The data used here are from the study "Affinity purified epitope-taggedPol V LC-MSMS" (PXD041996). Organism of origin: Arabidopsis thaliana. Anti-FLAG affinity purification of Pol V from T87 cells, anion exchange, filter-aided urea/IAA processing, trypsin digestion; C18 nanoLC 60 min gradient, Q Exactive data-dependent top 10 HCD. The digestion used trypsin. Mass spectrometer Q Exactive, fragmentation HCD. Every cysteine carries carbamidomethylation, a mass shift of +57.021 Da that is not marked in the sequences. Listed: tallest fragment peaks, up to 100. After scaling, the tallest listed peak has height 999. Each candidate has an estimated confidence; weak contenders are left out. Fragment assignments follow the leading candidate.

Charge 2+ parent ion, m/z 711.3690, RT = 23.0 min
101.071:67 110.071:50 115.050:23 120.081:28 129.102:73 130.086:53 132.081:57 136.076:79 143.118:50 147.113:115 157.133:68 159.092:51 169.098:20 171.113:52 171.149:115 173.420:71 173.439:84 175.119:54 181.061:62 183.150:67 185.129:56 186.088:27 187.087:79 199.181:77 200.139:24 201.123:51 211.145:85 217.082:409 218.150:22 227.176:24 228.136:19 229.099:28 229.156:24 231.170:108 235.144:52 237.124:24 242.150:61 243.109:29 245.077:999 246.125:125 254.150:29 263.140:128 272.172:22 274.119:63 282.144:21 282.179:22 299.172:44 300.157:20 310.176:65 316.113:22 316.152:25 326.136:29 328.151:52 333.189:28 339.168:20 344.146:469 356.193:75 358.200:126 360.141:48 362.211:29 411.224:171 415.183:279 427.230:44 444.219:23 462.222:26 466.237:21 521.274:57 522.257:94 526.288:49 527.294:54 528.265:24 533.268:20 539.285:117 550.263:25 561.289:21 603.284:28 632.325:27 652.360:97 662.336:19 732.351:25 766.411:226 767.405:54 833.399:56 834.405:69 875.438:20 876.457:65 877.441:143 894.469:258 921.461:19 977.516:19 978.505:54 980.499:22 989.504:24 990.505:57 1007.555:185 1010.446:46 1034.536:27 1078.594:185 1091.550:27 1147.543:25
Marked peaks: 147.113 = y1; 310.176 = y2; 411.224 = y3; 539.285 = y4; 766.411 = y6; 894.469 = y7; 1007.555 = y8; 1078.594 = y9; 245.077 = b2; 344.146 = b3; 415.183 = b4; 528.265 = b5; 129.102 = y1-18; 130.086 = y1-17; 521.274 = y4-18; 522.257 = y4-17; 876.457 = y7-18; 877.441 = y7-17; 326.136 = b3-18; 217.082 = a2; 316.152 = a3; 143.118 = internal VA-28; 157.133 = internal AI-28; 171.113 = internal VA; 185.129 = internal AI; 200.139 = internal NL-28; 228.136 = internal NL; 242.150 = internal IQ; 243.109 = internal QN; 282.144 = internal EVA-18; 300.157 = internal EVA; 356.193 = internal IQN; 427.230 = internal AIQN; 101.071 = Q immonium; 136.076 = Y immonium
Best hit: DEVAIQNLQTYK
Estimated probability: 0.99
PTMs: none
Molecular formula: C62H100N16O22
Calculated mass: 1420.7198 Da
Precursor error: +2.6 ppm
Matched intensity: 61%
Neutral mass: 1420.723 Da